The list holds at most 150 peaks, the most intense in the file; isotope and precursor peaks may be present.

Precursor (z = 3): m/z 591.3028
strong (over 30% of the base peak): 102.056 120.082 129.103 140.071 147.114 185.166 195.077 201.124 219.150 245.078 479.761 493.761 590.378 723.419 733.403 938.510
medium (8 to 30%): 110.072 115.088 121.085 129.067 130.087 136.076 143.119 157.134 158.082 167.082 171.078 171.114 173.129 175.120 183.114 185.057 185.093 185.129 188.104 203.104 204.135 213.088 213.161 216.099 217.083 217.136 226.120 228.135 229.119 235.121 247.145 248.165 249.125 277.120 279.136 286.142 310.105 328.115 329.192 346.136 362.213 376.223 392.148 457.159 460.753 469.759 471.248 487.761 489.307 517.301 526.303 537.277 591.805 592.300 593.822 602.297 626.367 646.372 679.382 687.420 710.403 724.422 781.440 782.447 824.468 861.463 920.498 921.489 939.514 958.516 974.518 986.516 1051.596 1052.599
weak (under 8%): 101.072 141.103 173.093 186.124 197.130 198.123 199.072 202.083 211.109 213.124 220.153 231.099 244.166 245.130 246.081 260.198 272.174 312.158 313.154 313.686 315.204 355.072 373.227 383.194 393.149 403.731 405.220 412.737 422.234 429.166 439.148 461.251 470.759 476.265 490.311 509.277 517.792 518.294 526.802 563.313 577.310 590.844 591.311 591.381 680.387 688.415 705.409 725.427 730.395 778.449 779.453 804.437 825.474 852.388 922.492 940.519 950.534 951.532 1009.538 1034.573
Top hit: ETDEFVINTPHIGATK 99%
Modified residues: none
Calculated monoisotopic mass: 1770.8788 Da
Precursor mass error: +4.4 ppm
Intensity explained: 38%
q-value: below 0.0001
Observed mass: 1770.887 Da
Order not fixed by the main ion series: E1-T2, E4-V6, G13-A14
Fragment assignments: 120.082 (Imm-F), 723.419 (y7), 129.103 (y1-H2O), 147.114 (y1), 102.056 (a1), 938.510 (y9), 130.087 (y1-NH3), 724.422 (y7 M+1), 392.148 (int(DEF)), 328.115 (b3-H2O), 939.514 (y9 M+1), 457.159 (b4-H2O), 1051.596 (y10), 203.104 (a2), 110.072 (Imm-H), 489.307 (y5), 376.223 (y4), 213.088 (b2-H2O), 824.468 (y8), 626.367 (y6), 362.213 (y7++), 1052.599 (y10 M+1), 526.303 (y10++), 921.489 (y9-NH3), 469.759 (y9++), 121.085 (Imm-F M+1), 248.165 (y2), 920.498 (y9-H2O), 517.301 (y10-H2O++), 460.753 (y9-H2O++), 461.251 (y9-H2O++ M+1), 940.519 (y9 M+2), 403.731 (y8-H2O++), 313.686 (y6++), 517.792 (y10-NH3++), 577.310 (int(PHIGAT)), 526.802 (y10++ M+1), 825.474 (y8 M+1), 725.427 (y7 M+2), 313.154 (int(NTP)), 490.311 (y5 M+1), 705.409 (y7-H2O), 412.737 (y8++), 1034.573 (y10-NH3), 393.149 (int(DEF) M+1), 922.492 (y9-NH3 M+1), 476.265 (y13+++), 231.099 (b2), 518.294 (y10-NH3++ M+1)

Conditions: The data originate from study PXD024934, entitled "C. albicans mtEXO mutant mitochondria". Source organism: Candida albicans. Sample details: material: isolated mitochondria; extract: FASP trypsin digest. The sample was digested using trypsin. Fragmentation by HCD; spectra measured on LTQ Orbitrap Elite.